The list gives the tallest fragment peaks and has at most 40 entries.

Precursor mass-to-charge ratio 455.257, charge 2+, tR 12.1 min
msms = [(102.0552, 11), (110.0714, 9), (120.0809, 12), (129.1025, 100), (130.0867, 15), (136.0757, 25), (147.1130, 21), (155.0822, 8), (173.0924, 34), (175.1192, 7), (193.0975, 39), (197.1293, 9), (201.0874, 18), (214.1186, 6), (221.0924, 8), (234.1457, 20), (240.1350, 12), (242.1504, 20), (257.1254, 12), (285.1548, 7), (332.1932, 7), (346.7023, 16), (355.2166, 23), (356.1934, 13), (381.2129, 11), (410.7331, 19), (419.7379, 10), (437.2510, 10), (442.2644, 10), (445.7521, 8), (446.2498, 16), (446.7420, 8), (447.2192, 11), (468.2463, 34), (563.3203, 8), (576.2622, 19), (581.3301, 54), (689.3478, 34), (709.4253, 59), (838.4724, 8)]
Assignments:
ion	m/z
y1 +K	147.1130
y2 +S	234.1457
y3 +F	381.2129
y4 +S	468.2463
y5 +L	581.3301
y6 +K	709.4253
y6 2+	355.2166
y7 +E	838.4724
y7 2+	419.7379
b2 +AE	201.0874
b4 +KL	442.2644
y1-H2O	129.1025
y1-NH3	130.0867
y5-H2O	563.3203
y6-NH3 2+	346.7023
y7-H2O 2+	410.7331
a2	173.0924
parent-H2O 2+	446.2498
parent-NH3 2+	446.7420
imm(E)	102.0552
imm(F)	120.0809
First choice: AEKLSFSK 0.99
Mods: none | Monoisotopic mass: 908.4967 Da | Share of listed intensity explained: 66% | Protein: Nicotinate-nucleotide pyrophosphorylase [carboxylating] (nadC, Q6LYV8) | Position in protein: 178-185 | Residues whose order the peaks leave open: none
Probable second peptide in the scan: GYLEDQGK (2+, m/z 455.22): b2 221.0924, y3 332.1932, y4 447.2192, y5 576.2622, y6 689.3478

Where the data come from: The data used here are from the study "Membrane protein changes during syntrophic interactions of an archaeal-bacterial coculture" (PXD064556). Organisms in this study: Nitratidesulfovibrio vulgaris str. Hildenborough and Methanococcus maripaludis S2. Conditions of this sample: treatment: monoculture; material: whole cells; medium: CCMA medium, anaerobic, 37 °C; time: stationary phase. The digesting enzyme was trypsin. Setup: Orbitrap Exploris 480, HCD.